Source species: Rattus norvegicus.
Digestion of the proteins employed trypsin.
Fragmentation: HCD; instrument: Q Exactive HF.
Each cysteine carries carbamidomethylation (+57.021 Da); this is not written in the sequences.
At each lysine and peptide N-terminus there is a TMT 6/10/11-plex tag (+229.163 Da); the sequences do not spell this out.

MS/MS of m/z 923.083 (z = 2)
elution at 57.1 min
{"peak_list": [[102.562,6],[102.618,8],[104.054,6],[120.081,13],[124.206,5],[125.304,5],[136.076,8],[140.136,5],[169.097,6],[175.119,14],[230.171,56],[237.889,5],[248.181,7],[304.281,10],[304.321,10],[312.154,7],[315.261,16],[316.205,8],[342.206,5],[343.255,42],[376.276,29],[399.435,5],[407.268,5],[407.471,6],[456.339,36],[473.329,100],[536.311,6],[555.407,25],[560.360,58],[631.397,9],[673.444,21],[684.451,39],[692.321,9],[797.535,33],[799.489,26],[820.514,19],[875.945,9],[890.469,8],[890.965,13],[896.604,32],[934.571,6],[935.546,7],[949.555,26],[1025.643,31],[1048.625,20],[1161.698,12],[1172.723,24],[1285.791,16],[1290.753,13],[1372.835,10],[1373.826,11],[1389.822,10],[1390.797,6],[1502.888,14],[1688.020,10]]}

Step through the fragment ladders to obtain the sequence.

Since the precursor at m/z 923.083 has charge 2+, its neutral mass is 1844.151 Da.

y ladder (C-terminus first), start = water + proton (19.018):
y1 376.276: +357.258 = K(+229.16)
y2 473.329: +97.053 = P
y3 560.360: +87.031 = S
y4 673.444: +113.084 = L/I
y5 820.514: +147.070 = F
y6 949.555: +129.041 = E
y7 1048.625: +99.070 = V
y9 1290.753: +242.128 = a mass that would fit E + L/I
y10 1389.822: +99.069 = V
The last y ion falls 455.34 short of MH+, which corresponds to a mass that would fit L/I + L/I, after taking off the terminal +229.16

b-ion ladder, read starting at the N-terminus, from a single proton (1.007):
b1 343.255: +342.248 = L/I with the terminal +229.16
b2 456.339: +113.084 = L/I
b3 555.407: +99.068 = V
b4 684.451: +129.044 = E
b5 797.535: +113.084 = L/I
b6 896.604: +99.069 = V
b7 1025.643: +129.039 = E
b8 1172.723: +147.080 = F
b9 1285.791: +113.068 = L/I
b10 1372.835: +87.044 = S
Difference between MH+ less water and the last b ion: 454.31 = a mass that would fit K(+229.16) + P

The matching sequence is IIVELVEFISPK, which has a calculated mass of 1844.143 Da. Caveat: nothing in these steps tells L from I.

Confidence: 0.99
Peak annotations:
mz,ion
376.276,y1+
473.329,y2+
560.360,y3+
673.444,y4+
820.514,y5+
949.555,y6+
1048.625,y7+
1290.753,y9+
1389.822,y10+
343.255,b1+
456.339,b2+
555.407,b3+
684.451,b4+
797.535,b5+
896.604,b6+
1025.643,b7+
1172.723,b8+
1285.791,b9+
1372.835,b10+
315.261,a1+
120.081,immonium F
230.171,whole tag
1373.826,b10+ 13C